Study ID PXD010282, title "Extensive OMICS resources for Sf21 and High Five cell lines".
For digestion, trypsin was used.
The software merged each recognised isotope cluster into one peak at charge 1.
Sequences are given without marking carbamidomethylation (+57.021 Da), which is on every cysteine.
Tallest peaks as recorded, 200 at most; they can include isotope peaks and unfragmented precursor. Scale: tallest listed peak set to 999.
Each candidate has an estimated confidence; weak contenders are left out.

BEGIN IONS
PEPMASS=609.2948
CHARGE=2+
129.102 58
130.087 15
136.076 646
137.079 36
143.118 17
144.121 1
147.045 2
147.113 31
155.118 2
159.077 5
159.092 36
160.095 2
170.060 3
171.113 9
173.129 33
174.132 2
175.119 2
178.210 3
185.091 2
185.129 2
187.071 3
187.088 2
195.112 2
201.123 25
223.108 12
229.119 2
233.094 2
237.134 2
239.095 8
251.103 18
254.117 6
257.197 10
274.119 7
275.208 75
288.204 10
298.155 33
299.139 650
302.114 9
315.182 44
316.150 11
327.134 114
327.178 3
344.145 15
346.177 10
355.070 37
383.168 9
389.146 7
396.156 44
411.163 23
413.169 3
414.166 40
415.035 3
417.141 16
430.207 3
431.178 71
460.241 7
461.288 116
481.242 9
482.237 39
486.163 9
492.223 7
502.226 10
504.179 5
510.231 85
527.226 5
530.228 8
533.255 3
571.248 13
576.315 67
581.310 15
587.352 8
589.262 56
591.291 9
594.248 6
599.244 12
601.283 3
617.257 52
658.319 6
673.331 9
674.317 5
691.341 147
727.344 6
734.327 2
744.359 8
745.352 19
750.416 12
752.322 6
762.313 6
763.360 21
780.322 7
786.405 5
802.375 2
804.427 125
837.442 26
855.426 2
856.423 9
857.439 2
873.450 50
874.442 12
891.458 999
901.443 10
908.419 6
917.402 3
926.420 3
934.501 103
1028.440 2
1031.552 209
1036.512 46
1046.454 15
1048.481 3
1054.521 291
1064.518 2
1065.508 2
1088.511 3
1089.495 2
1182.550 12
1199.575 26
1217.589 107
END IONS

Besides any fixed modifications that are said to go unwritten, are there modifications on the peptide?
No reportable modification.

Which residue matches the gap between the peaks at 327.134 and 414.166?
A gap of 87.032 fits serine (S), residue mass 87.032.

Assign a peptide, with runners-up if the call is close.
- YYSIDDWKK (prob. 99%)

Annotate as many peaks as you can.
y1-H2O 129.102
y1-NH3 130.087
Y immonium 136.076
Y immonium isotope 137.079
y1 147.113
W immonium 159.092
W immonium isotope 160.095
int. SI-CO 173.129
int. SI-CO isotope 174.132
int. SI 201.123
int. YS-CO 223.108
int. ID 229.119
int. YS-H2O 233.094
int. YS 251.103
y2-H2O 257.197
int. DW-CO 274.119
y2 275.208
a2 299.139
int. DW 302.114
int. WK 315.182
int. SID 316.150
b2 327.134
int. IDD 344.145
y5²⁺ 346.177
b3-H2O 396.156
b3 414.166
int. DDW 417.141
int. DWK 430.207
int. SIDD 431.178
y3 461.288
int. IDDW 530.228
y4 576.315
y5-H2O 673.331
y5-NH3 674.317
y5 691.341
y6 804.427
y7-H2O 873.450
y7 891.458
y8-H2O 1036.512
y8 1054.521
parent 1217.589

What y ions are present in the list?
y1, y2, y3, y4, y5, y6, y7 and y8.

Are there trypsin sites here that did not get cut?
Missed cleavage count: 1; located after K8.

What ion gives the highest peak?
For m/z 891.458, the assignment is y7: the last 7 residues (SIDDWKK), charge 1+.

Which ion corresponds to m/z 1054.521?
You are looking at y8 at m/z 1054.521, which corresponds to the last 8 residues (YSIDDWKK), charge 1+.